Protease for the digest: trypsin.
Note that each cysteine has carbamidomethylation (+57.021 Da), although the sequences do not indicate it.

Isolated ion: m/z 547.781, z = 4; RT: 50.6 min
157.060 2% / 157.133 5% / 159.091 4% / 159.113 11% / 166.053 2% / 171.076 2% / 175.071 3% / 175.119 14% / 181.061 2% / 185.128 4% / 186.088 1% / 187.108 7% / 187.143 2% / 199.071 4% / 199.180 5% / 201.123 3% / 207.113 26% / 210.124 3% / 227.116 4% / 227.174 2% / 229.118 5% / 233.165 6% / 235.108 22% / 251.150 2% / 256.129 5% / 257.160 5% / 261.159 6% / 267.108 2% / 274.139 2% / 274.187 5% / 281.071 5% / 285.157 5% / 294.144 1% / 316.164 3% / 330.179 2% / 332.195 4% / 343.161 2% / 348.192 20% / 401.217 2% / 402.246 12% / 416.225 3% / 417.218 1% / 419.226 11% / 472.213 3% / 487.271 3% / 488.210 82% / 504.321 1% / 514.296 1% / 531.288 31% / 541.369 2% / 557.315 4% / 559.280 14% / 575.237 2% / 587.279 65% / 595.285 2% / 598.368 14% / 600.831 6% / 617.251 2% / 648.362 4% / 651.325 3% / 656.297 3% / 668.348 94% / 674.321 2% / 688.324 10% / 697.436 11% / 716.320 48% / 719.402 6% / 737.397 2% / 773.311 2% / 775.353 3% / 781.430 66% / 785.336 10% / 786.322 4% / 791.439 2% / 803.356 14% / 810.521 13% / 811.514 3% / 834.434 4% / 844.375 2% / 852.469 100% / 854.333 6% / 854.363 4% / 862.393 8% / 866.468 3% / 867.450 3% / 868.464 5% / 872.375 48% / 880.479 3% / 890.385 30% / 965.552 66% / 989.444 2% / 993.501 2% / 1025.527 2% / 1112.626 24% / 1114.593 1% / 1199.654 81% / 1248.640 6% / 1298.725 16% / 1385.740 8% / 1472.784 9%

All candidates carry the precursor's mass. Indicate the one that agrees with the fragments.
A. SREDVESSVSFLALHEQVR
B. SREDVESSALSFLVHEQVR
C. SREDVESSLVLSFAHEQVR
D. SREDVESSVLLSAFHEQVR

Answer: A (SREDVESSVSFLALHEQVR). Matching the b and y ions to the spectrum gives 18 for A, 16 for B, 14 for C and 16 for D.

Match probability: 0.99
Ions assigned:
  157.060 int SS-H2O
  157.133 int LA-CO
  159.113 int SV-CO
  175.071 int SS
  175.119 y1
  185.128 int LA
  187.108 int SV
  201.123 int VE-CO
  207.113 int SF-CO
  227.116 b2-NH3
  229.118 int VE
  233.165 int FL-CO
  235.108 int SF
  251.150 int LH
  256.129 int SSV-H2O
  257.160 y2-NH3
  261.159 int FL
  267.108 int HE
  274.139 int SSV
  274.187 y2
  294.144 b5++
  330.179 int SFL-H2O
  332.195 int FLA
  348.192 int SFL
  402.246 y3
  419.226 int SFLA
  488.210 b4
  531.288 y4
  559.280 a5
  587.279 b5
  651.325 y5-NH3
  668.348 y5
  688.324 a6
  716.320 b6
  775.353 a7
  781.430 y6
  785.336 b7-H2O
  786.322 b7-NH3
  803.356 b7
  852.469 y7
  862.393 a8
  872.375 b8-H2O
  890.385 b8
  965.552 y8
  1112.626 y9
  1199.654 y10
  1298.725 y11
  1472.784 y13